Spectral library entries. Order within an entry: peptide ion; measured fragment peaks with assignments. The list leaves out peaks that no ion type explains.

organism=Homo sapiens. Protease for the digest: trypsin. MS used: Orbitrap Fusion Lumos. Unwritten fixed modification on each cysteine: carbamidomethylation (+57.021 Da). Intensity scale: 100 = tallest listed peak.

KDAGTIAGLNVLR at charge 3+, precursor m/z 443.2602
175.119|54 <y1>
230.113|19 <internal AGT>
288.201|23 <y2>
387.271|24 <y3>
455.224|27 <b5-H2O>
473.234|39 <b5>
501.318|98 <y4>
568.309|23 <b6-H2O>
586.317|37 <b6>
614.393|16 <y5>
671.420|100 <y6>
714.381|27 <b8>
742.451|45 <y7>
Match probability: 99%

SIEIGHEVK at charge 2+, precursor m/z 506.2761
102.055|3 <imm E>
110.072|7 <imm H>
129.102|18 <y1-H2O>
130.085|4 <y1-NH3>
147.113|10 <y1>
173.128|100 <a2>
201.123|27 <b2>
246.182|6 <y2>
330.167|12 <b3>
333.184|3 <y6-NH3 2+>
375.219|3 <y3>
397.216|11 <y7-H2O 2+>
406.220|5 <y7 2+>
423.202|4 <internal GHEV>
437.216|5 <internal EIGH>
462.767|4 <y8 2+>
569.308|22 <y5>
682.392|21 <y6>
766.380|6 <b7>
793.424|12 <y7-H2O>
811.436|48 <y7>
Match probability: 99%

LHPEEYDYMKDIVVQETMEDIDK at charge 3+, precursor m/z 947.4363
199.108|5 <internal PE-CO>
223.155|28 <a2>
227.102|9 <internal PE>
229.120|4 <internal DI>
245.077|5 <internal ED>
251.150|100 <b2>
262.139|12 <y2>
356.146|13 <internal PEE>
375.222|8 <y3>
490.252|8 <y4>
619.292|9 <y5>
634.234|15 <internal PEEYD>
851.381|13 <y7>
884.375|5 <b7>
980.416|16 <y8>
1047.439|7 <b8>
1091.453|7 <y9-NH3>
1108.480|17 <y9>
1207.551|25 <y10>
1295.583|22 <y21 2+>
1306.622|21 <y11>
1534.699|12 <b12>
Match probability: 99%